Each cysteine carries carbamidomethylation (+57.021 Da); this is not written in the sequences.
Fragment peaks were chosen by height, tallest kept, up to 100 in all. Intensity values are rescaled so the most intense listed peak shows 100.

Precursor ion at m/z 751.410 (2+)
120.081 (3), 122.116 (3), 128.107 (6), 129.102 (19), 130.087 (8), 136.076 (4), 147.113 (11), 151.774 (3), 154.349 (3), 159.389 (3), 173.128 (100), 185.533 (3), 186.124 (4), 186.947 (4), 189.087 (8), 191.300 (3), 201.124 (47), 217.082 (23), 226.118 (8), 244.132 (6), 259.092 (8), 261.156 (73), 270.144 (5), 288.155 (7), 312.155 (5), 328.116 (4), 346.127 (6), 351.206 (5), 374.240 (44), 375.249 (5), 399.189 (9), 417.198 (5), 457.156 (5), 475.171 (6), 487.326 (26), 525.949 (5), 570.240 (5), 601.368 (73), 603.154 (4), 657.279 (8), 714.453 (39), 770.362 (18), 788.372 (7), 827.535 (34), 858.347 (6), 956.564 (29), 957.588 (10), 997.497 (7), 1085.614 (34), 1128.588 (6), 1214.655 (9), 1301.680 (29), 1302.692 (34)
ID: SISEEELLNLINK
Reliability: 99%
Molecular formula: C65H112N16O24 | Monoisotopic mass: 1500.8035 Da | Intensity explained: 77% | Cleavages seen: 10 of 12
Marked peaks:
129.102: y1-H2O
130.087: y1-NH3
147.113: y1
173.128: a2
189.087: int(SE-CO)
201.124: b2
217.082: int(SE)
244.132: y2-NH3
259.092: int(EE)
261.156: y2
270.144: b3-H2O
288.155: b3
328.116: int(SEE-H2O)
346.127: int(SEE)
374.240: y3
399.189: b4-H2O
417.198: b4
475.171: int(SEEE)
487.326: y4
601.368: y5
657.279: b6-H2O
714.453: y6
770.362: b7-H2O
788.372: b7
827.535: y7
997.497: b9-H2O
1085.614: y9
1128.588: b10
1214.655: y10

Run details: This one is from Homo sapiens. Fragmentation technique: HCD.